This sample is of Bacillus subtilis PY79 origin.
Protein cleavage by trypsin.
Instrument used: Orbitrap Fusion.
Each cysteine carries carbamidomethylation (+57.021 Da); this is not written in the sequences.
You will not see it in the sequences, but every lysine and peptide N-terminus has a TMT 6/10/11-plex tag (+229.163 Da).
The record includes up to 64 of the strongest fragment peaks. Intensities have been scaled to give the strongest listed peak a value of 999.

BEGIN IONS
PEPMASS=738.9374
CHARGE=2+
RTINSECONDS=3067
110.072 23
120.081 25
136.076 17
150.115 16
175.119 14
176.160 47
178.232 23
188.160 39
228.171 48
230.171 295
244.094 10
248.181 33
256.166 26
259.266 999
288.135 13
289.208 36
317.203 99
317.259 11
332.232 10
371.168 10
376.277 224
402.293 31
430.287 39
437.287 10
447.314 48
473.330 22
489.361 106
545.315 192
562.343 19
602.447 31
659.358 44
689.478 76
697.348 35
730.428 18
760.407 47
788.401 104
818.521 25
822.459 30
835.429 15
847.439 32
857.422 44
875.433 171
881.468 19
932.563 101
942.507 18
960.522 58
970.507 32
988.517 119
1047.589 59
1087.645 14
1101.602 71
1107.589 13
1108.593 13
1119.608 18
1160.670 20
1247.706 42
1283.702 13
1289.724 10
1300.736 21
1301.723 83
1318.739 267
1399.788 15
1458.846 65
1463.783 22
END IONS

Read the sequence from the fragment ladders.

The precursor m/z of 738.9374 at charge 2+ translates to a neutral mass of 1475.860 Da.

y ions read from the C-terminal end; the starting point is water plus a proton (19.018):
y1 376.277: +357.259 = K(+229.16)
y2 489.361: +113.084 = L/I
y3 602.447: +113.086 = L/I
y4 689.478: +87.031 = S
y5 818.521: +129.043 = E
y6 932.563: +114.042 = N
y7 1047.589: +115.026 = D
y8 1160.670: +113.081 = L/I
What is left from the last y ion to MH+: 316.20 = S with the terminal +229.16

Series: b; read from: N-terminus; start: a proton (1.007):
b1 317.203: +316.196 = S with the terminal +229.16
b2 430.287: +113.084 = L/I
b3 545.315: +115.028 = D
b4 659.358: +114.043 = N
b5 788.401: +129.043 = E
b6 875.433: +87.032 = S
b7 988.517: +113.084 = L/I
b8 1101.602: +113.085 = L/I
What is left from the last b ion to MH+ less water: 357.25 = K(+229.16)

Peptide match SIDNESIIK; calc. mass 1475.860 Da. The ladders do not distinguish L from I.

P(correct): 0.99
Explained peaks: cleaved tag (230.171), y_1 (376.277), b_3 (545.315), b_6 (875.433), b_7 (988.517), y_2 (489.361), b_5 (788.401), y_6 (932.563), b_1 (317.203), y_4 (689.478), b_8 (1101.602), y_7 (1047.589), a_7 (960.522), a_5 (760.407), b_4 (659.358), b_6-H2O (857.422), b_2 (430.287), a_1 (289.208), b_7-H2O (970.507), a_6 (847.439), y_3 (602.447), a_2 (402.293), y_5 (818.521), y_8 (1160.670), precursor-NH3++ (730.428)